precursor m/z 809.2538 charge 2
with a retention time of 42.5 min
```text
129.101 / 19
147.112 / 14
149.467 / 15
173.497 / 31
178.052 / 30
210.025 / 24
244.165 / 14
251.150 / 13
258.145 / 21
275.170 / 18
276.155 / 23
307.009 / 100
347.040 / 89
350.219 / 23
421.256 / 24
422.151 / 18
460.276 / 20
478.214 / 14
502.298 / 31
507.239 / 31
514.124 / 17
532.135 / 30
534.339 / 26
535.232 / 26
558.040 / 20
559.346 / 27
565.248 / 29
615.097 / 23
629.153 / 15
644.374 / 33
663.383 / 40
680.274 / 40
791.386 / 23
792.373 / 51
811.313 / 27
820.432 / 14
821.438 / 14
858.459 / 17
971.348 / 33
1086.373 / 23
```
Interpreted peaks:
147.112	y1+
276.155	y2+
478.214	y4+
565.248	y5+
680.274	y6+
811.313	y7+
971.348	y8+
1086.373	y9+
532.135	b5+
129.101	y1-H2O+
258.145	y2-H2O+
514.124	b5-H2O+
629.153	b6-H2O+
Ranking:
#1 C(pyrocam)DGDTDC(cam)MDSSDEK [leaning]

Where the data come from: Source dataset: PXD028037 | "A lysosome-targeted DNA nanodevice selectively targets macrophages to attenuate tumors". Organism: Mus musculus. Peptides were produced with trypsin as the protease. The instrument in this experiment was Orbitrap Fusion Lumos; ions were fragmented by HCD.